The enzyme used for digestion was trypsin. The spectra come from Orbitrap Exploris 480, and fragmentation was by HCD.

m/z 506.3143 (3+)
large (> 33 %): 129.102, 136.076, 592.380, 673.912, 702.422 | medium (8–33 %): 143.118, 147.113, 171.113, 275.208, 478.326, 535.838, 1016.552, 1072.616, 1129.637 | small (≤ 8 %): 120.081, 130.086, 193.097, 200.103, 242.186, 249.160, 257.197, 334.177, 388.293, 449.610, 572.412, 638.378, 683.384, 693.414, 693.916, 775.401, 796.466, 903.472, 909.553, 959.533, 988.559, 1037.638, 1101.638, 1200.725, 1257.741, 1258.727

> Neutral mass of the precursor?
1515.921 Da, where the mass equals 3 times (m/z − 1.00728).

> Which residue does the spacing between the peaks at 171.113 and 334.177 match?
Difference 163.064, in line with tyrosine (Y) (residue mass 163.063).

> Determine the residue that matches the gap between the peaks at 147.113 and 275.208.
The interval measures 128.095 and matches lysine (K), residue mass 128.095.

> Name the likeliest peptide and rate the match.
{"LGYLDRVQALLKK": "very strong"}

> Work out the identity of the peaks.
y1-H2O	129.102
y1-NH3	130.086
immonium Y	136.076
a2	143.118
y1	147.113
b2	171.113
int QA	200.103
int LK	242.186
y2-H2O	257.197
y2	275.208
b3	334.177
y3	388.293
y11^3	449.610
y8^2	478.326
y9^2	535.838
y5	572.412
y10^2	592.380
y11^2	673.912
y12-H2O^2	693.414
y12-NH3^2	693.916
y12^2	702.422
a9	988.559
b9	1016.552
a10	1101.638
b10	1129.637